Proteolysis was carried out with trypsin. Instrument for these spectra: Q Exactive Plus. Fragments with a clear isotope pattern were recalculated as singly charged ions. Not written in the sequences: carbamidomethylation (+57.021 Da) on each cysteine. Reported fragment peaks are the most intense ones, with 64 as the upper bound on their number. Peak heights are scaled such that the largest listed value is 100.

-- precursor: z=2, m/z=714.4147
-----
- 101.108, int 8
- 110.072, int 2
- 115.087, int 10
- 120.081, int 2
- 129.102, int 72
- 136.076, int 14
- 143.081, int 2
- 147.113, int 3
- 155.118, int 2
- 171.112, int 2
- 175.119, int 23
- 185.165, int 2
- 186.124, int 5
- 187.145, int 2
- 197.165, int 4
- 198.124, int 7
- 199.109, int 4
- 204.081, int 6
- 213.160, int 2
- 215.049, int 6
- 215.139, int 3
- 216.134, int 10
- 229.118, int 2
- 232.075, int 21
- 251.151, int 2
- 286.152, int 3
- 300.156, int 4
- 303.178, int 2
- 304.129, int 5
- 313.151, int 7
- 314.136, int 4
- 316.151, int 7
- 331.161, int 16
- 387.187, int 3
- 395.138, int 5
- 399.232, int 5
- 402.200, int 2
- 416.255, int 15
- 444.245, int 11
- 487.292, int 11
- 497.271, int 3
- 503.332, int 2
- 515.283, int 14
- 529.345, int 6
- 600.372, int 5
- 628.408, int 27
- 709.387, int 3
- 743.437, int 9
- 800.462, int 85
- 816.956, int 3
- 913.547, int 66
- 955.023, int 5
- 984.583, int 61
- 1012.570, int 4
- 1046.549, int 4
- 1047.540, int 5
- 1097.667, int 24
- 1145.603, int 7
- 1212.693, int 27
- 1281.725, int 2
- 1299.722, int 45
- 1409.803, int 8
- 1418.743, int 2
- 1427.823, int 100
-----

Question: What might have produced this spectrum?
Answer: KSDLALGDVILQR (prob. 0.99)

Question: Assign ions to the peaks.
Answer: y1 +R 175.119, y2 +Q 303.178, y4 +IL 529.345, y5 +V 628.408, y6 +D 743.437, y7 +G 800.462, y8 +L 913.547, y9 +A 984.583, y10 +L 1097.667, y11 +D 1212.693, y12 +S 1299.722, b2 +KS 216.134, b3 +D 331.161, b4 +L 444.245, b5 +A 515.283, b10 1012.570, y2-NH3 286.152, y3-NH3 399.232, y12-H2O 1281.725, b2-H2O 198.124, b2-NH3 199.109, b3-H2O 313.151, b3-NH3 314.136, b5-H2O 497.271, a1 101.108, parent 1427.823, internal LG 171.112, internal VI-CO 185.165, internal VI 213.160, internal DL 229.118, internal DLA 300.156, internal SDL 316.151, internal SDLA 387.187

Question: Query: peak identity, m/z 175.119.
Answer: Ion: y1. m/z: 175.119. Corresponds to the last residue (R), charge 1+.

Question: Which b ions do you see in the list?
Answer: b2, b3, b4, b5 and b10.

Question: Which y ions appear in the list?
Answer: y1, y2, y4, y5, y6, y7, y8, y9, y10, y11 and y12.

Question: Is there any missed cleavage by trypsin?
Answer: n = 1; after K1.